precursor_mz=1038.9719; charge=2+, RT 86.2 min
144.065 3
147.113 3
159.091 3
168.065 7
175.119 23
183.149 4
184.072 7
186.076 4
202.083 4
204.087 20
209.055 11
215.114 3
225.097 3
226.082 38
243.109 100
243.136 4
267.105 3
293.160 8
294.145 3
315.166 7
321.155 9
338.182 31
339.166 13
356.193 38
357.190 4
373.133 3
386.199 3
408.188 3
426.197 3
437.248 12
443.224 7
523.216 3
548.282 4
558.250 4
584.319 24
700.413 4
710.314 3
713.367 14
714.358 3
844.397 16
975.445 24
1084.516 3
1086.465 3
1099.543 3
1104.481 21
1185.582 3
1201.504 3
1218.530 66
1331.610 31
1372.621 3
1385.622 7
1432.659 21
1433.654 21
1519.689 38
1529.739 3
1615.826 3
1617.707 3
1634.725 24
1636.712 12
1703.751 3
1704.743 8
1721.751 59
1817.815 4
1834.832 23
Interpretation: NQLSDSTINEMMEFVYR [very strong]
Modified residues: none
Chemical formula: C88H137N23O31S2
Theoretical neutral mass: 2075.9292 Da
Intensity explained: 82%
Backbone bonds with an ion: 15 of 16
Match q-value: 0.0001
Neutral mass: 2075.929 Da
Residues the ladder does not order: N1-Q2
Assigned peaks: 175.119 = y1 | 215.114 = a2 | 225.097 = b2-H2O | 226.082 = b2-NH3 | 243.109 = b2 | 321.155 = y2-NH3 | 338.182 = y2 | 339.166 = b3-NH3 | 356.193 = b3 | 426.197 = b4-NH3 | 437.248 = y3 | 443.224 = b4 | 558.250 = b5 | 584.319 = y4 | 713.367 = y5 | 844.397 = y6 | 975.445 = y7 | 1086.465 = y8-H2O | 1104.481 = y8 | 1201.504 = y9-NH3 | 1218.530 = y9 | 1331.610 = y10 | 1432.659 = y11 | 1433.654 = y11 isotope | 1519.689 = y12 | 1617.707 = y13-NH3 | 1634.725 = y13 | 1703.751 = y14-H2O | 1704.743 = y14-NH3 | 1721.751 = y14 | 1817.815 = y15-NH3 | 1834.832 = y15

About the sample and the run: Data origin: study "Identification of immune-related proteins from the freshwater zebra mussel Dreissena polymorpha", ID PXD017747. Sample source (organism): Dreissena polymorpha. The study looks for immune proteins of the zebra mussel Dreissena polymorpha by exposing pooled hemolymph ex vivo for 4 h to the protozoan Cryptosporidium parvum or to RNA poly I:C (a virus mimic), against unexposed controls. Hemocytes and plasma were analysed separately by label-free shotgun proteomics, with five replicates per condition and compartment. The enzyme used for digestion was trypsin. Run on Q Exactive HF.